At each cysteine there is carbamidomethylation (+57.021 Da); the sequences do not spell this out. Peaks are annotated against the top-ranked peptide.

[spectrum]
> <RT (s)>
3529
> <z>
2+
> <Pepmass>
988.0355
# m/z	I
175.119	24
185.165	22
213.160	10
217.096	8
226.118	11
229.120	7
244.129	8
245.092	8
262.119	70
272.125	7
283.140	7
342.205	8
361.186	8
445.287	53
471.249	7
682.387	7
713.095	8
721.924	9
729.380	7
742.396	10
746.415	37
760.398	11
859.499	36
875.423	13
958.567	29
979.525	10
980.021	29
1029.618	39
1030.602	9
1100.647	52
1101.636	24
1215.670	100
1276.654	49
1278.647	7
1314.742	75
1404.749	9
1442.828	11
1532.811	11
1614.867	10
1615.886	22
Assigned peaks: y1 +R (175.119); y4 +KAA (445.287); y7 +SVD (746.415); y8 +I (859.499); y9 +V (958.567); y10 +A (1029.618); y11 +A (1100.647); y12 +D (1215.670); y13 +V (1314.742); y14 +K (1442.828); y14++ (721.924); y16 +GD (1614.867); b2 +FN (262.119); b3 +V (361.186); b7 (760.398); b8 +D (875.423); y7-NH3 (729.380); b2-NH3 (245.092); b7-H2O (742.396); precursor-NH3++ (979.525); int. VI-CO (185.165); int. VI (213.160); int. DK (244.129); int. VGD (272.125)
Top candidate: FNVGDKVDAAVISVDKAAR, firm
Formula: C86H143N25O28
Error: +1.5 ppm
Matched intensity: 75%
Backbone bonds with an ion: 12 of 18
Protein: 30S ribosomal protein S1 (SAMN04488557_0384, A0A1I7MV01)
Neutral mass: 1974.056 Da

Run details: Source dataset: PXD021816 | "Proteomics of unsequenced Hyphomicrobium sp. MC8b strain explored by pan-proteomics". The biological source of the sample is Hyphomicrobium sp. MC8b. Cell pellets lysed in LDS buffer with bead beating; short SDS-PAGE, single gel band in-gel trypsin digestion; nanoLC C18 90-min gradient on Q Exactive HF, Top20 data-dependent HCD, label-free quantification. Sample details: strain: MC8b; material: cells; medium: mineral minimal medium; time: exponential phase; genome: PRJEB40967. Proteolytic enzyme: trypsin. Mass spectrometer used: Q Exactive HF.